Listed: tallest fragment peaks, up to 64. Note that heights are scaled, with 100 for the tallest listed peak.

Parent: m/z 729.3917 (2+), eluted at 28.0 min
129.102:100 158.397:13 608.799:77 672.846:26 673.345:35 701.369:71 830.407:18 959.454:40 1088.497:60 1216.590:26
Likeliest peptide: LKKEEEPFANPR (prob. 99%)
Elemental formula: C65H104N18O20; Theoretical neutral mass: 1456.7674 Da; Mass error: +1.0 ppm; Protein: DNA ligase (ligA, A0ABN3Z7M8); Location: 186-197; Protein's organism: Bacillus atrophaeus; Observed mass: 1456.769 Da; Residues whose order the peaks leave open: P7-R12
Assigned peaks: 701.369 is y6, 830.407 is y7, 959.454 is y8, 1088.497 is y9, 1216.590 is y10, 608.799 is y10++, 672.846 is y11++, 673.345 is y11++ M+1

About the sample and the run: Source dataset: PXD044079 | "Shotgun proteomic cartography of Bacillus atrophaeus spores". This one is from Bacillus atrophaeus ATCC 9372. Experimental condition: strain: ATCC 9372; material: spores; extract: SDS-PAGE single band, trypsin digest. Digestion enzyme: trypsin. The spectra were recorded on Q Exactive HF.